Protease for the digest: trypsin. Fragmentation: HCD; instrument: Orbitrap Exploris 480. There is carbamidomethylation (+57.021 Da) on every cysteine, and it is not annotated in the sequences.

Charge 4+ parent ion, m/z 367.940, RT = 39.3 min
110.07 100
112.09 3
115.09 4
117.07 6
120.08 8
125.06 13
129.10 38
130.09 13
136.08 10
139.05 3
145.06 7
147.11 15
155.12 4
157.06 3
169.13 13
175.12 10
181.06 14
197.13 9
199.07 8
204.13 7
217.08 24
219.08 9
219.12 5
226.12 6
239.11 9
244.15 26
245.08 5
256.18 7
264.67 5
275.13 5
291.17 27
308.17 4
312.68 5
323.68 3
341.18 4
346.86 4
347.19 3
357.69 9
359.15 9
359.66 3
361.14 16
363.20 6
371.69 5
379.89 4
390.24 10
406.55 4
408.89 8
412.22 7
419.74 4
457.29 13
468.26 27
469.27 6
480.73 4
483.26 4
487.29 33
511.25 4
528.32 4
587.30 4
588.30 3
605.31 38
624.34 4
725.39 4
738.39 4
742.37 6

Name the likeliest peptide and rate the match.
DESGNKITHPVSGK, probability 0.99

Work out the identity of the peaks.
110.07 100 immonium H
112.09 3 ?
115.09 4 ?
117.07 6 internal-SG-CO
120.08 8 ?
125.06 13 ?
129.10 38 y1-H2O
130.09 13 y1-NH3
136.08 10 ?
139.05 3 ?
145.06 7 internal-SG
147.11 15 y1
155.12 4 ?
157.06 3 ?
169.13 13 internal-PV-CO
175.12 10 ?
181.06 14 ?
197.13 9 internal-PV
199.07 8 ?
204.13 7 y2
217.08 24 a2
219.08 9 ?
219.12 5 ?
226.12 6 ?
239.11 9 internal-TH
244.15 26 y5²⁺
245.08 5 b2
256.18 7 ?
264.67 5 ?
275.13 5 ?
291.17 27 y3
308.17 4 ?
312.68 5 y6²⁺
323.68 3 ?
341.18 4 internal-PVSG
346.86 4 ?
347.19 3 ?
357.69 9 ?
359.15 9 ?
359.66 3 ?
361.14 16 ?
363.20 6 y7²⁺
371.69 5 ?
379.89 4 y11³⁺
390.24 10 y4
406.55 4 ?
408.89 8 y12³⁺
412.22 7 ?
419.74 4 y8²⁺
457.29 13 ?
468.26 27 ?
469.27 6 ?
480.73 4 ?
483.26 4 ?
487.29 33 y5
511.25 4 ?
528.32 4 ?
587.30 4 ?
588.30 3 ?
605.31 38 ?
624.34 4 y6
725.39 4 y7
738.39 4 ?
742.37 6 ?

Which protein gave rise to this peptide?
ADP-ribose pyrophosphatase, mitochondrial (Nudt9, Q8BVU5), residues 181 to 194.

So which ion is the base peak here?
Peak at m/z 110.07, assigned immonium H: the immonium ion of histidine.

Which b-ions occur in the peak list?
b2.

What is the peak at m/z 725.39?
The peak at m/z 725.39 comes from y7, that is, the last 7 residues (THPVSGK), charge 1+.